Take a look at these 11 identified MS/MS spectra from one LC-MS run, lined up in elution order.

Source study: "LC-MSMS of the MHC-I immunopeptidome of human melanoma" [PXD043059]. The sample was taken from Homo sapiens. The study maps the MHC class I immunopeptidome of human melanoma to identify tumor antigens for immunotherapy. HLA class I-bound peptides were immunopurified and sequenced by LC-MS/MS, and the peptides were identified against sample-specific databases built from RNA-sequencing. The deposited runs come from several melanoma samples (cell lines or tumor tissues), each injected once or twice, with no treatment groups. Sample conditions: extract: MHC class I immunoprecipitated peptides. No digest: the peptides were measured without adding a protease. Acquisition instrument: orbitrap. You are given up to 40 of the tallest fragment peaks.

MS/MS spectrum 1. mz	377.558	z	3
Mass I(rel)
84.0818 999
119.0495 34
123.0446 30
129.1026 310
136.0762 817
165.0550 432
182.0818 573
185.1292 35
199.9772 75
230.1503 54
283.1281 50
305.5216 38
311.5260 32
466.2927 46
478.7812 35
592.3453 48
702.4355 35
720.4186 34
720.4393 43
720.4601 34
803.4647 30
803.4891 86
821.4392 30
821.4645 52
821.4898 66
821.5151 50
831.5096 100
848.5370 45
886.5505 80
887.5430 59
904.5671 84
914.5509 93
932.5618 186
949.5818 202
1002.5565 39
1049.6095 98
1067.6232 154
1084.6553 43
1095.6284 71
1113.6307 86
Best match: KTKKKYATY (99%)
PTMs: none | Formula: C53H87N13O14 | Calculated monoisotopic mass: 1129.6495 Da | Protein match: Abnormal spindle-like microcephaly-associated protein (ASPM, Q8IZT6) | Position in protein: 2058-2066 | Organism: Homo sapiens
Labelled peaks:
84.0818  imm. K-17
136.0762  imm. Y
182.0818  y1
230.1503  b2
283.1281  y2
466.2927  b8-18^2
831.5096  b7-17
848.5370  b7
932.5618  b8-17
949.5818  b8
1002.5565  y8

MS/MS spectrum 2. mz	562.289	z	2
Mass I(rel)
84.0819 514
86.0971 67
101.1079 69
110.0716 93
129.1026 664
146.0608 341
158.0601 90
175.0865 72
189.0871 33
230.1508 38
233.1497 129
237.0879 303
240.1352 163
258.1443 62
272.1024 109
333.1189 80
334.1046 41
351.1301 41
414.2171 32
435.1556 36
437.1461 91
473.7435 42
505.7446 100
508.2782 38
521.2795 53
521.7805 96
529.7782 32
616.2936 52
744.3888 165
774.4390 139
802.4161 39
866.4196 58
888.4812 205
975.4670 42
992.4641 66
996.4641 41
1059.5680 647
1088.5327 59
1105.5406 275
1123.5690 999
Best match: KETQEKM[+15.9949]TI (90%)
PTMs: oxidation on M7 | Formula: C46H82N12O18S | Calculated monoisotopic mass: 1122.5591 Da | Protein match: V-type proton ATPase subunit G 1 (ATP6V1G1, O75348) | Position in protein: 75-83 | Organism: Homo sapiens
Labelled peaks:
84.0819  imm. K-17
86.0971  imm. L/I
101.1079  a1
230.1508  a2
233.1497  y2
240.1352  b2-18
258.1443  b2
508.2782  y4
616.2936  b5
744.3888  b6
866.4196  y7
992.4641  b8
1123.5690  precursor

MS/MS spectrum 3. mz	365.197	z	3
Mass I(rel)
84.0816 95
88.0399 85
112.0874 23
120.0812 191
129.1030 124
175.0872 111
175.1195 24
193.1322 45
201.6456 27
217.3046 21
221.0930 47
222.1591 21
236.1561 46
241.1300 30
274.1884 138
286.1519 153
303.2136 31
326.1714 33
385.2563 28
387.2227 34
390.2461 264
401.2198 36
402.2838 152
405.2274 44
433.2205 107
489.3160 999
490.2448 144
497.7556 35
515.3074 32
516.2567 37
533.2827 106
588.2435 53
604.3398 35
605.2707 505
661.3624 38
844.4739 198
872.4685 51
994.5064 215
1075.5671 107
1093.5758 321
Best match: REFGDSKRV (99%)
PTMs: none | Formula: C46H76N16O15 | Calculated monoisotopic mass: 1092.5676 Da | Protein match: Eukaryotic translation initiation factor 4E transporter (EIF4ENIF1, Q9NRA8) | Position in protein: 196-204 | Organism: Homo sapiens
Labelled peaks:
84.0816  imm. K-17
88.0399  imm. D
112.0874  imm. R-17
120.0812  imm. F
193.1322  y3-17^2
201.6456  y3^2
236.1561  y4-18^2
274.1884  y2
286.1519  b2
385.2563  y3-17
402.2838  y3
405.2274  a3
433.2205  b3
489.3160  y4
490.2448  b4
588.2435  b5-17
604.3398  y5
605.2707  b5
661.3624  y6
1093.5758  precursor

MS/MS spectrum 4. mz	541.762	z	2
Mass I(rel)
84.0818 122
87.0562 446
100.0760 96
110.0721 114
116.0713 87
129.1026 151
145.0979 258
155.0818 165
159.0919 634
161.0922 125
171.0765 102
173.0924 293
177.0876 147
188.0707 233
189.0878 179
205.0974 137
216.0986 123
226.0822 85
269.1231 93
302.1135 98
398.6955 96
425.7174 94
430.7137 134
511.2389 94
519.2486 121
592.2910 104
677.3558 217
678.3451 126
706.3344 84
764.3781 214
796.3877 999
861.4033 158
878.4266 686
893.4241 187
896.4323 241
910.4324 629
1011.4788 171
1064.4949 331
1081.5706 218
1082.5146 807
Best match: ATNPRHSNW (99%)
PTMs: none | Formula: C46H67N17O14 | Calculated monoisotopic mass: 1081.5053 Da | Protein match: PR domain zinc finger protein 5 (PRDM5, Q9NQX1) | Position in protein: 73-81 | Organism: Homo sapiens
Labelled peaks:
87.0562  imm. N
110.0721  imm. H
145.0979  a2
155.0818  b2-18
159.0919  imm. W
173.0924  b2
205.0974  y1
216.0986  internal TN
269.1231  b3-18
302.1135  y2-17
398.6955  y6^2
430.7137  b8-18^2
677.3558  b6
764.3781  b7
796.3877  y6
861.4033  b8-17
878.4266  b8
910.4324  y7
1011.4788  y8
1082.5146  precursor

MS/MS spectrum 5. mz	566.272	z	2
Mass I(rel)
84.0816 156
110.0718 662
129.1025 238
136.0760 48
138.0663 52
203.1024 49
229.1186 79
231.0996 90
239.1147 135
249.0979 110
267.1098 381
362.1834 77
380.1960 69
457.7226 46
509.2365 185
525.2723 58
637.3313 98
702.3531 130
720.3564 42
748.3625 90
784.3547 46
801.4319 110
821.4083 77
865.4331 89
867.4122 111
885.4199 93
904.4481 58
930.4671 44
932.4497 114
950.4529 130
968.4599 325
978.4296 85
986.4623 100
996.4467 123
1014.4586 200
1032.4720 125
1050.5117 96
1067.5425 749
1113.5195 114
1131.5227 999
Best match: HELEKM[+15.9949]TEV (99%)
PTMs: oxidation on M6 | Formula: C47H78N12O18S | Calculated monoisotopic mass: 1130.5278 Da | Protein match: Tuftelin-interacting protein 11 (TFIP11, Q9UBB9) | Position in protein: 354-362 | Organism: Homo sapiens
Labelled peaks:
84.0816  imm. K-17
110.0718  imm. H
229.1186  y2-18
239.1147  a2
249.0979  b2-18
267.1098  b2
362.1834  b3-18
380.1960  b3
509.2365  b4
637.3313  b5
801.4319  y7-64
865.4331  y7
867.4122  b7-18
885.4199  b7
986.4623  a8
996.4467  b8-18
1014.4586  b8

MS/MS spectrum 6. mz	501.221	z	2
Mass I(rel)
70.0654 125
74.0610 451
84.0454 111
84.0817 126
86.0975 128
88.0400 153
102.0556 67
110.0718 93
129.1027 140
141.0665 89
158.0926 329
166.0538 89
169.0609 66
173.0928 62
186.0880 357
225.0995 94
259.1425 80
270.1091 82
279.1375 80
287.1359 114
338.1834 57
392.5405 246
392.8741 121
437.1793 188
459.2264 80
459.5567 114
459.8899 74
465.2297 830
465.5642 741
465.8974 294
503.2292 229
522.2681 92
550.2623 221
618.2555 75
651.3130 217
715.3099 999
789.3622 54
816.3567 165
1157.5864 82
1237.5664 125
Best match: NATPDSHIM[+15.9949] (99%)
PTMs: oxidation on M9 | Formula: C40H64N12O16S | Calculated monoisotopic mass: 1000.4284 Da | Protein match: Cobalamin trafficking protein CblD (MMADHC, Q9H3L0) | Position in protein: 282-290 | Organism: Homo sapiens
Labelled peaks:
70.0654  imm. P
74.0610  imm. T
86.0975  imm. L/I
88.0400  imm. D
102.0556  y1-64
110.0718  imm. H
158.0926  a2
166.0538  y1
169.0609  b2-17
186.0880  b2
259.1425  a3
270.1091  b3-17
279.1375  y2
287.1359  b3
338.1834  internal SHI
437.1793  internal PDSH
503.2292  y4
550.2623  internal PDSHI
618.2555  y5
651.3130  y6-64
715.3099  y6
816.3567  y7

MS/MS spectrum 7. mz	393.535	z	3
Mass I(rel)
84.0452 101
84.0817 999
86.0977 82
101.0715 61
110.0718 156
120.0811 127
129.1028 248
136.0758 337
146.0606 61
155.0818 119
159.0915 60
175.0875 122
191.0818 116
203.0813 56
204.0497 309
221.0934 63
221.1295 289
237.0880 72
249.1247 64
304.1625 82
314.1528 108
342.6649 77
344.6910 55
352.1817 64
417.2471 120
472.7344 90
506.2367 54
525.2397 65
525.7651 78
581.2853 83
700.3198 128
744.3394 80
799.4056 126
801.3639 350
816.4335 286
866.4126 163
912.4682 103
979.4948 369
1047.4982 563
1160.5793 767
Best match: QAYQRDERL (99%)
PTMs: none | Formula: C49H79N17O17 | Calculated monoisotopic mass: 1177.5840 Da | Protein match: NPC intracellular cholesterol transporter 1 (NPC1, O15118) | Position in protein: 707-715 | Organism: Homo sapiens
Labelled peaks:
84.0452  imm. E-18
86.0977  imm. L/I
101.0715  a1
136.0758  imm. Y
344.6910  y5^2
417.2471  y3
525.7651  y8^2
744.3394  b6-18
799.4056  y6-17
816.4335  y6
979.4948  y7
1047.4982  b8

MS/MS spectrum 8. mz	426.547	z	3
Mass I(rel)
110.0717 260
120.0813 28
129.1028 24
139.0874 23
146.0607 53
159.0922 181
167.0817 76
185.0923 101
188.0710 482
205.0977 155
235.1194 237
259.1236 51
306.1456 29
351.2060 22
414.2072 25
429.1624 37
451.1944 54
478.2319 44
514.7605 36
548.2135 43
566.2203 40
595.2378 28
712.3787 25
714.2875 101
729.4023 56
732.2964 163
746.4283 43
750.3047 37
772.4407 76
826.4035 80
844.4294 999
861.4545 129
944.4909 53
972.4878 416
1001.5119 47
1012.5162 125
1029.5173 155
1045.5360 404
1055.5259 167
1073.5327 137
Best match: RLRSSEDQTW (90%)
PTMs: none | Formula: C53H84N18O19 | Calculated monoisotopic mass: 1276.6160 Da | Protein match: Zinc finger CCCH domain-containing protein 7B (ZC3H7B, Q9UGR2) | Position in protein: 457-466 | Organism: Homo sapiens
Labelled peaks:
159.0922  imm. W
205.0977  y1
306.1456  y2
414.2072  b7-17^2
478.2319  b8-17^2
712.3787  b6-17
729.4023  b6
844.4294  b7
944.4909  a8
972.4878  b8
1045.5360  a9
1055.5259  b9-18
1073.5327  b9

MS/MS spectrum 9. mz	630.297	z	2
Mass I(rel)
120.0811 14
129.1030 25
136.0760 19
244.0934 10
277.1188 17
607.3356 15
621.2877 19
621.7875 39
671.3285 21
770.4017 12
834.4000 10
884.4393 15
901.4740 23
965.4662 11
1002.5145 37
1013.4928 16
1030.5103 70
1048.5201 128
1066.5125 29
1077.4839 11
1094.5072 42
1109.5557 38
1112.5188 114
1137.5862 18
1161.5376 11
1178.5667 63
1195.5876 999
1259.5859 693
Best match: RRM[+15.9949]EVYNEF (90%)
PTMs: oxidation on M3 | Formula: C54H82N16O17S | Calculated monoisotopic mass: 1258.5765 Da | Protein match: Probable ATP-dependent RNA helicase DDX10 (DDX10, Q13206) | Position in protein: 353-361 | Organism: Homo sapiens
Labelled peaks:
120.0811  imm. F
136.0760  imm. Y
277.1188  y2-18
621.2877  precursor-18^2
621.7875  precursor-17^2
671.3285  b5-17
834.4000  b6-17
965.4662  b7
1030.5103  b8-64
1066.5125  a8
1077.4839  b8-17
1094.5072  b8
1259.5859  precursor

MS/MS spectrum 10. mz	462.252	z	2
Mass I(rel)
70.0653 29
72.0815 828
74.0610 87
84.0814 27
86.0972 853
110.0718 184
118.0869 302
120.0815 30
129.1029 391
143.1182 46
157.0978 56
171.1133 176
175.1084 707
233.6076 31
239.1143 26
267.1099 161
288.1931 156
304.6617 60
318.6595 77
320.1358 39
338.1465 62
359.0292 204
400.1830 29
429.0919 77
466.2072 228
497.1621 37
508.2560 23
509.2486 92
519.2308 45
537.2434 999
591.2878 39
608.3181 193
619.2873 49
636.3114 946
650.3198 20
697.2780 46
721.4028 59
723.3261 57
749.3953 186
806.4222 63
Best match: HEAQAVLGV (99%)
PTMs: none | Formula: C40H66N12O13 | Calculated monoisotopic mass: 922.4872 Da | Protein match: Transducin beta-like protein 3 (TBL3, Q12788) | Position in protein: 729-737 | Organism: Homo sapiens
Labelled peaks:
72.0815  imm. V
86.0972  imm. L/I
110.0718  imm. H
118.0869  y1
143.1182  internal AV-28
157.0978  y2-18
171.1133  internal AV
175.1084  y2
233.6076  b4^2
239.1143  a2
267.1099  b2
288.1931  y3
318.6595  b6^2
320.1358  b3-18
338.1465  b3
400.1830  internal EAQA
466.2072  b4
509.2486  a5
519.2308  b5-18
537.2434  b5
608.3181  a6
619.2873  b6-17
636.3114  b6
721.4028  a7
749.3953  b7
806.4222  b8

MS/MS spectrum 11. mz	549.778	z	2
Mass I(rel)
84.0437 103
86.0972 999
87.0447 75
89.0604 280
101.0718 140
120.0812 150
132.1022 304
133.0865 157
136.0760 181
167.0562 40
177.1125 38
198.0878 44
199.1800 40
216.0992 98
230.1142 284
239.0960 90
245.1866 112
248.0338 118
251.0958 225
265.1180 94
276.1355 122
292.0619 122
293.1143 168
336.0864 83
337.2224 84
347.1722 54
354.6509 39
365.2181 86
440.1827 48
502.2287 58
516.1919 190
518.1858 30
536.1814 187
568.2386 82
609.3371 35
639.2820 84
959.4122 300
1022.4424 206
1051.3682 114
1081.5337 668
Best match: YEFQASQLL (99%)
PTMs: none | Formula: C51H75N11O16 | Calculated monoisotopic mass: 1097.5393 Da | Protein match: Leucine-rich repeat and WD repeat-containing protein 1 (LRWD1, Q9UFC0) | Position in protein: 429-437 | Organism: Homo sapiens
Labelled peaks:
84.0437  imm. E-18
86.0972  imm. L/I
101.0718  imm. Q
120.0812  imm. F
132.1022  y1
136.0760  imm. Y
245.1866  y2
265.1180  a2
293.1143  b2
347.1722  internal FQA
440.1827  b3
568.2386  b4
639.2820  b5